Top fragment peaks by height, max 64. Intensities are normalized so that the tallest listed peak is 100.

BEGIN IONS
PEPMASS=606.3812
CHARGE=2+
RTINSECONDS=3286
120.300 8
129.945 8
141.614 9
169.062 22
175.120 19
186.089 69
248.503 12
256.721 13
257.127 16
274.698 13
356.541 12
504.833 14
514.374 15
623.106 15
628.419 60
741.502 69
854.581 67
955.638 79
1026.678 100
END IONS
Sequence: GQATLLNLLLR - near certain, 99%
Mods: none; Formula: C54H98N16O15; Matched intensity: 86%; Cleavages seen: 7 of 10; Taxon: Homo sapiens; Measured neutral mass: 1210.748 Da; Residues whose order the peaks leave open: G1-Q2
Ions assigned:
* 1026.678 = y9
* 955.638 = y8
* 741.502 = y6
* 186.089 = b2
* 854.581 = y7
* 628.419 = y5
* 169.062 = b2-NH3
* 175.120 = y1
* 257.127 = b3
* 514.374 = y4
* 504.833 = y9-H2O++

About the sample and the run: Taxonomy: Homo sapiens. The fragments were produced by HCD.